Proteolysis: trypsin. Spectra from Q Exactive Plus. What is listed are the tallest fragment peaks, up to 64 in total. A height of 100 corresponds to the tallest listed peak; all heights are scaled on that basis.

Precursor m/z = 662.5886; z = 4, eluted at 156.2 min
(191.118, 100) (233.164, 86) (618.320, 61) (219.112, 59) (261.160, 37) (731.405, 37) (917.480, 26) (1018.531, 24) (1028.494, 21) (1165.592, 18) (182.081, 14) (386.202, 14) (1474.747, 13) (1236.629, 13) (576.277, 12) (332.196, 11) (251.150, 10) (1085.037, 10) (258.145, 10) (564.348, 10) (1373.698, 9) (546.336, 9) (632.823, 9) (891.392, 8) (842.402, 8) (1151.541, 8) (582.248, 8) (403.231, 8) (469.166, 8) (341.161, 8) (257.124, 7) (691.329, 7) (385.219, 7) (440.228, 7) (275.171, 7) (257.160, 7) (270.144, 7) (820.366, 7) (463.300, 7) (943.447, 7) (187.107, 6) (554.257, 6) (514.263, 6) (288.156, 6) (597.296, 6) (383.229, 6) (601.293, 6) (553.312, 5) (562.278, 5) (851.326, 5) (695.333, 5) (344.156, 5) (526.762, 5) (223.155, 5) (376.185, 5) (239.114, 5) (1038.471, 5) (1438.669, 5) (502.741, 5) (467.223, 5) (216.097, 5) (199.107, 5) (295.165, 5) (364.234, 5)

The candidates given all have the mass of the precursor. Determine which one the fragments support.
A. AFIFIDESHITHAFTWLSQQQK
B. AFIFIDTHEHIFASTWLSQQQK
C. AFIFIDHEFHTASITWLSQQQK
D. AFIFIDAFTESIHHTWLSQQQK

A; AFIFIDESHITHAFTWLSQQQK. b and y ions matched in the spectrum: 14 for A, 10 for B, 10 for C and 10 for D.

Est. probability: 0.99
Peak identities: a2 (191.118), int SQ (216.097), b2 (219.112), int HI-CO (223.155), int FI-CO (233.164), int TH (239.114), int HI (251.150), int QQ (257.124), y2-H2O (257.160), y2-NH3 (258.145), int FI (261.160), y2 (275.171), b3 (332.196), int SQQ (344.156), int FID (376.185), y3-H2O (385.219), y3-NH3 (386.202), y3 (403.231), int ESHI (467.223), int DESH (469.166), y4-NH3 (514.263), y5-NH3 (601.293), y5 (618.320), y6 (731.405), y7 (917.480), y8 (1018.531), y17²⁺ (1028.494), y18²⁺ (1085.037), y9 (1165.592), y10 (1236.629), y11 (1373.698), y12 (1474.747)